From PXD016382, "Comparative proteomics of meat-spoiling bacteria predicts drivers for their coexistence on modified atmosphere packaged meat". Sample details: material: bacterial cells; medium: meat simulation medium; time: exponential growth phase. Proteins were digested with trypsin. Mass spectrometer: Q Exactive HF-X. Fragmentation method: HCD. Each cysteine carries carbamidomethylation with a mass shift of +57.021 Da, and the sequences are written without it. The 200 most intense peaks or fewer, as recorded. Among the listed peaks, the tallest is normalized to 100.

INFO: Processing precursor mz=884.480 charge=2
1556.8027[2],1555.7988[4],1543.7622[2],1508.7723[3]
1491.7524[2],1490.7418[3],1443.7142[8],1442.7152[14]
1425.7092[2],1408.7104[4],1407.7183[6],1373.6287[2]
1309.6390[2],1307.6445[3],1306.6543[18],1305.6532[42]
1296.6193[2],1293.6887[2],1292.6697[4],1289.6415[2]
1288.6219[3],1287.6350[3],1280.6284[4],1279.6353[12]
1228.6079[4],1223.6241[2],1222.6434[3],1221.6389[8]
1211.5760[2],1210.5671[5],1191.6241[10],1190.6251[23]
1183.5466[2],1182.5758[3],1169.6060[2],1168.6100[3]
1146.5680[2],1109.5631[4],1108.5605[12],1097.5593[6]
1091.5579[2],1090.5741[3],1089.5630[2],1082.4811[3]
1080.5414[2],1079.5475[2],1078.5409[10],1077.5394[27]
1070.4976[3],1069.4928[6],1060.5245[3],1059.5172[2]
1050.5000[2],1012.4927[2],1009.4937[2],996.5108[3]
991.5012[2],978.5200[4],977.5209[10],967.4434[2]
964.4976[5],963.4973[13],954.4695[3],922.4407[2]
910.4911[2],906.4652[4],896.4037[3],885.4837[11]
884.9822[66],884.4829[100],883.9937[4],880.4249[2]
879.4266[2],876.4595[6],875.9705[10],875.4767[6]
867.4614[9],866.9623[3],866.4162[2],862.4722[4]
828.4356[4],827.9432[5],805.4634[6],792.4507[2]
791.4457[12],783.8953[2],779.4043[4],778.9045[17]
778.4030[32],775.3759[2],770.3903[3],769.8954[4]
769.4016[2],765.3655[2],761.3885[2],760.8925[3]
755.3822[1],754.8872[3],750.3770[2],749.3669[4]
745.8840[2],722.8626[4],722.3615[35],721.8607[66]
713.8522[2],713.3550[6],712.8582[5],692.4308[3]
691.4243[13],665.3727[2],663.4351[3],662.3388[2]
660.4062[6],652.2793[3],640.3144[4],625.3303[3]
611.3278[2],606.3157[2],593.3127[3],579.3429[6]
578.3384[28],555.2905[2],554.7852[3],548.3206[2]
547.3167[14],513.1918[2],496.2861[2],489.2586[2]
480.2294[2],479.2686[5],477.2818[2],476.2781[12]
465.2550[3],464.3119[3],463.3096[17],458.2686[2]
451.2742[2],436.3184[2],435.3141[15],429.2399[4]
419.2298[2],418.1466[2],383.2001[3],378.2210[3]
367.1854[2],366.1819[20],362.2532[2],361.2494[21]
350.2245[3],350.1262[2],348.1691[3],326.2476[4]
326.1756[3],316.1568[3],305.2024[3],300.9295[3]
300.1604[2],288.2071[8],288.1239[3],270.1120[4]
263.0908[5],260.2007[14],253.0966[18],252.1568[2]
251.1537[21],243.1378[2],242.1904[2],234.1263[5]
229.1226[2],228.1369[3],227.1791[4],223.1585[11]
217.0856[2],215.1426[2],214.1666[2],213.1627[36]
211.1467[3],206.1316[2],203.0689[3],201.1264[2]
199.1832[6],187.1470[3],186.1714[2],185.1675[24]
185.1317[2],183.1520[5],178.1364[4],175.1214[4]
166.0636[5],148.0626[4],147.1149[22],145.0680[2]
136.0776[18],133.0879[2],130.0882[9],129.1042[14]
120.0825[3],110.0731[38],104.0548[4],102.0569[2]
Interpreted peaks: y1 147.1149, y2 260.2007, y3 361.2494, y4 476.2781, y5 547.3167, y6 660.4062, y7 791.4457, y8 906.4652, y9 963.4973, y10 1077.5394, y11 1190.6251, y12 1305.6532, y13 1442.7152, y13^2+ 721.8607, y14 1555.7988, y14^2+ 778.4030, y15^2+ 827.9432, b2 213.1627, b3 326.2476, b4 463.3096, b5 578.3384, b6 691.4243, b7 805.4634, b9 977.5209, b9^2+ 489.2586, b10 1108.5605, b10^2+ 554.7852, b11 1221.6389, b11^2+ 611.3278, b13 1407.7183, b14 1508.7723, b14^2+ 754.8872, y1-H2O 129.1042, y1-NH3 130.0882, y2-H2O 242.1904, y4-H2O 458.2686, y12-H2O 1287.6350, y12-NH3 1288.6219, y13-H2O^2+ 712.8582, y14-H2O^2+ 769.4016, y14-NH3^2+ 769.8954, b14-H2O 1490.7418, b14-H2O^2+ 745.8840, a2 185.1675, a4 435.3141, prec-H2O^2+ 875.4767, prec-NH3^2+ 875.9705, prec^2+ 884.4829, internal LA 185.1317, internal TL-CO 187.1470, internal DI-CO 201.1264, internal TL 215.1426, internal DT 217.0856, internal LH-CO 223.1585, internal IN 228.1369, internal DI 229.1226, internal LH 251.1537, internal HD 253.0966, internal ADT-H2O 270.1120, internal ADT 288.1239, internal LAD 300.1604, internal VLH 350.2245, internal LHD 366.1819, internal NGDM 418.1466, internal VLHD 465.2550, internal LHDI 479.2686, internal HDIN 480.2294, imm M 104.0548, imm H 110.0731, a2 isotope 186.1714, b2 isotope 214.1666, internal LH isotope 252.1568, y3 isotope 362.2532, internal LHD isotope 367.1854, a4 isotope 436.3184, b4 isotope 464.3119, y4 isotope 477.2818, y5 isotope 548.3206, b10^2+ isotope 555.2905, b5 isotope 579.3429, b6 isotope 692.4308, y13-H2O^2+ isotope 713.3550, y13-H2O^2+ 2nd isotope 713.8522, y13^2+ isotope 722.3615, y13^2+ 2nd isotope 722.8626, b14^2+ isotope 755.3822, y14-NH3^2+ isotope 770.3903, y14^2+ isotope 778.9045, y14^2+ 2nd isotope 779.4043, y7 isotope 792.4507, prec^2+ isotope 884.9822, prec^2+ 2nd isotope 885.4837, y9 isotope 964.4976, b9 isotope 978.5200, y10 isotope 1078.5409, y10 2nd isotope 1079.5475, y10 3rd isotope 1080.5414, b10 isotope 1109.5631, y11 isotope 1191.6241, b11 isotope 1222.6434, y12 isotope 1306.6543, b13 isotope 1408.7104, y13 isotope 1443.7142, b14-H2O isotope 1491.7524, y14 isotope 1556.8027
ID: LVLHDINGDMLADTLK
Est. probability: 99%
Modified residues: none
Calculated mass: 1766.9237 Da
Cleavages seen: 15 of 15
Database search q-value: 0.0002
Precursor neutral mass: 1766.945 Da
Probably mixed in: LISDLMTEGSINYSVK (2+, m/z 885.46): b2 227.1791, b4 429.2399, y4 496.2861, y9 996.5108, y10 1097.5593, y11 1228.6079, y14 1543.7622